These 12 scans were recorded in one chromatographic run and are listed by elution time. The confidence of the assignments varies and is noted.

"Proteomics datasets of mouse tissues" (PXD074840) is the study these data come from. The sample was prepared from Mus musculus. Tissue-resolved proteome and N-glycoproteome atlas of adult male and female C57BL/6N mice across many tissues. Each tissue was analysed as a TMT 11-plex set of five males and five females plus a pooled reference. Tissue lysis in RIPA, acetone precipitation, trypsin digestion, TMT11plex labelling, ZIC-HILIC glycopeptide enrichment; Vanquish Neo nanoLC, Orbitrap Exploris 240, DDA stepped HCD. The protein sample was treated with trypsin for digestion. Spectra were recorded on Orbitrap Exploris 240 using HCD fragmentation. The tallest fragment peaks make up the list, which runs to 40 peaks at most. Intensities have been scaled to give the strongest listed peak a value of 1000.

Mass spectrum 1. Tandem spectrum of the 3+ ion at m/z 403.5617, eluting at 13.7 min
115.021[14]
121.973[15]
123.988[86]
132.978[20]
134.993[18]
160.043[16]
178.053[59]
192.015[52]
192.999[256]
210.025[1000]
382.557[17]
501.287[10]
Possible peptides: unidentified

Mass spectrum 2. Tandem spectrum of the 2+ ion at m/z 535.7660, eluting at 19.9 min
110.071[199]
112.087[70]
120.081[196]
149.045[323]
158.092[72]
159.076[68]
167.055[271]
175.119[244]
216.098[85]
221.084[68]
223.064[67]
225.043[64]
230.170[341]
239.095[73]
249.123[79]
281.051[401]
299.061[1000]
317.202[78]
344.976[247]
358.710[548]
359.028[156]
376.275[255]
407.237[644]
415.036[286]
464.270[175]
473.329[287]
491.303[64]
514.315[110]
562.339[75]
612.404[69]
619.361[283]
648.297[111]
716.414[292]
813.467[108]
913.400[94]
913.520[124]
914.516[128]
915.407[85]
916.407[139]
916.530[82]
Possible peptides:
- [+229.1629]-NC[+57.0215]GSFTR [0.45]
- something else [0.55]
Peaks accounted for: 112.087: R-NH3 immonium, 120.081: F immonium, 158.092: y1-NH3, 175.119: y1, 230.170: whole tag, 648.297: b4

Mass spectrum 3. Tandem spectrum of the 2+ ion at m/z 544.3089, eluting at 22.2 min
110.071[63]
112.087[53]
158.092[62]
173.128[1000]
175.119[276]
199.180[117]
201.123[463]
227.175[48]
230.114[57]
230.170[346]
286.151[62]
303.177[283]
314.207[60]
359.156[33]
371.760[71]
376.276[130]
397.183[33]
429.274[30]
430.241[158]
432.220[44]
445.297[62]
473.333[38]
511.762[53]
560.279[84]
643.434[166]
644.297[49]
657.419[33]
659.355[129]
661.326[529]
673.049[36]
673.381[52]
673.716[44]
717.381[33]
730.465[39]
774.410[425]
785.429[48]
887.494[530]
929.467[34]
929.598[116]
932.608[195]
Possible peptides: no peptide assigned

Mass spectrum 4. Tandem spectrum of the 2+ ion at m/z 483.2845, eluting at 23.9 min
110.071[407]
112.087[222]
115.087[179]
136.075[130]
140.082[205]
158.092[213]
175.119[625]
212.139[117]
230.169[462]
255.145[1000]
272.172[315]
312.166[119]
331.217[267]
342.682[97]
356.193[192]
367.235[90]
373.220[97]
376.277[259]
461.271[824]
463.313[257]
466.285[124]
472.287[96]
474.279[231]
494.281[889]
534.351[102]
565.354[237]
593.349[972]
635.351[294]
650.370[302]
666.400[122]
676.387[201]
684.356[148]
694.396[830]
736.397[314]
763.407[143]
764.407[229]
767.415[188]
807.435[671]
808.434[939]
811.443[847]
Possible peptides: unidentified

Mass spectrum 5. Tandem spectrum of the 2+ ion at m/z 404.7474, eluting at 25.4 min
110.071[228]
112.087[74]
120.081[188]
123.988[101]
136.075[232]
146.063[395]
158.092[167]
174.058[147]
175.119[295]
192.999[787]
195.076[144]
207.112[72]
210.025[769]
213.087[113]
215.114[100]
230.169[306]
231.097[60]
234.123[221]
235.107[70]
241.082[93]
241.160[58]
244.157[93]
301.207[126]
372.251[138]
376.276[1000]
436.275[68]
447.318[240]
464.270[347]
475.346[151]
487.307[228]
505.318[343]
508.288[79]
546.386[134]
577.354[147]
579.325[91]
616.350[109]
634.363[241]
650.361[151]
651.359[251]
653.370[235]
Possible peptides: unidentified

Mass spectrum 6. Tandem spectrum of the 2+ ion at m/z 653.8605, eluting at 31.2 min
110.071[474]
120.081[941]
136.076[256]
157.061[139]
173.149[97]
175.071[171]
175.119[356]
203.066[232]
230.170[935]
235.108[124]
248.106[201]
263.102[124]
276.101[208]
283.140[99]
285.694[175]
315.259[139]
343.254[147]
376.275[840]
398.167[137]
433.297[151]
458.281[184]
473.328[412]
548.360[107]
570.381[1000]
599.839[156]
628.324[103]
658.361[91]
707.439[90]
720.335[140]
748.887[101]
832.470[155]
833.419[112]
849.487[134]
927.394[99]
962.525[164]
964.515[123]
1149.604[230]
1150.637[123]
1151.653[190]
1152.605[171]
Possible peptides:
- [+229.1629]-DSSGGSLVTVR [0.70]
- something else [0.30]
Peaks accounted for: 175.119: y1, 230.170: whole tag, 720.335: b6, 833.419: b7, 962.525: y10

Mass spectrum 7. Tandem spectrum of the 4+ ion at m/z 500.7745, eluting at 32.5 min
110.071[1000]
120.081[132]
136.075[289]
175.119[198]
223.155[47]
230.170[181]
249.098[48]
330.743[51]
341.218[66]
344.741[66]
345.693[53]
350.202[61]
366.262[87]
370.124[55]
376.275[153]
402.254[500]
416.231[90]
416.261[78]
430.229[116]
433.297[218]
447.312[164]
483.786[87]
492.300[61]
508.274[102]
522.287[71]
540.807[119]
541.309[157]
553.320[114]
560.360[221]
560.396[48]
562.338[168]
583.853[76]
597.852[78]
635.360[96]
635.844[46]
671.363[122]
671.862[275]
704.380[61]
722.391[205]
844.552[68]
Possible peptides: no reliable match

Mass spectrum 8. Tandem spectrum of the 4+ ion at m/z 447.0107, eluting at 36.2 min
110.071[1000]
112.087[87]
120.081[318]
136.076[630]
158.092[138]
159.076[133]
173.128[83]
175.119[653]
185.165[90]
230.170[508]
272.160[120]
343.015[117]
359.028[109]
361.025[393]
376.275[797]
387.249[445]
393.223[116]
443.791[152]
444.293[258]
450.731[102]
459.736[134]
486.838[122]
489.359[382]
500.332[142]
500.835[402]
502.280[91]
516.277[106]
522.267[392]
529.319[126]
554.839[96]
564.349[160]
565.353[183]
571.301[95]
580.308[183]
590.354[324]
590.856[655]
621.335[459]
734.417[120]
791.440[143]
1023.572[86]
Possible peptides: unidentified

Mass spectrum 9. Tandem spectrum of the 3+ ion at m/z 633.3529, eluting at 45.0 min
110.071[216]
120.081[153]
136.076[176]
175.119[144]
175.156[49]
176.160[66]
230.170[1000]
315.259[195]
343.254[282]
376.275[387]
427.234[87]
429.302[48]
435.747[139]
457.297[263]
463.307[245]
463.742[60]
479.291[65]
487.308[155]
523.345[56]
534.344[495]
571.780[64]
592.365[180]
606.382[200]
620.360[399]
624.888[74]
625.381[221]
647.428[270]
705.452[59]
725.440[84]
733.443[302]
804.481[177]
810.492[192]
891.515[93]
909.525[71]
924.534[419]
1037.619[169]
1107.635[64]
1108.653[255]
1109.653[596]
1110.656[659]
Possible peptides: not identified

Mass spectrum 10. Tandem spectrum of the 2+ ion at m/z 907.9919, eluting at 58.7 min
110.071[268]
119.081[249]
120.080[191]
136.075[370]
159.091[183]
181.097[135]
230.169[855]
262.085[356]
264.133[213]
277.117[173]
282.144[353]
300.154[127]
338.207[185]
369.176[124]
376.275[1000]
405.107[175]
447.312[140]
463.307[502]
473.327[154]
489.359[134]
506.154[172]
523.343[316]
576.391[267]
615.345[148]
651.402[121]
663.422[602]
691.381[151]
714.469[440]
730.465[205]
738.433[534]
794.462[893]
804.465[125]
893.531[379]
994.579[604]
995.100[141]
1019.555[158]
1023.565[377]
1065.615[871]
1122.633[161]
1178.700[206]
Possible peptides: no reliable match

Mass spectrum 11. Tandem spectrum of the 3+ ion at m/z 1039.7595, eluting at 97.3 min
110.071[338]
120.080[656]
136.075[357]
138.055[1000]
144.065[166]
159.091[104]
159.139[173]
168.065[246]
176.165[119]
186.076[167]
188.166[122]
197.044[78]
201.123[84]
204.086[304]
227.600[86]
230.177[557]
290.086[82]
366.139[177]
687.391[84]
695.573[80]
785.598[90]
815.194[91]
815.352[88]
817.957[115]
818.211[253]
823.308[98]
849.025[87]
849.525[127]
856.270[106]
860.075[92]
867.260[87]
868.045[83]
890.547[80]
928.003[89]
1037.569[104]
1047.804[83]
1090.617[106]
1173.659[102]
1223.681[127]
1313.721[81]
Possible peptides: no reliable match

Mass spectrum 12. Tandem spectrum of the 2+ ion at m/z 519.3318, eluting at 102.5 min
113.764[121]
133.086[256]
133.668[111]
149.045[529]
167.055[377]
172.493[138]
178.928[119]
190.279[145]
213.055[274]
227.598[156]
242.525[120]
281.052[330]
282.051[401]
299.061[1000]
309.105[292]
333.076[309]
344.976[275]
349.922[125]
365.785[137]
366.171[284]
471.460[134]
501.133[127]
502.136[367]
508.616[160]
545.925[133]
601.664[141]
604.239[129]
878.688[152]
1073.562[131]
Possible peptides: no reliable match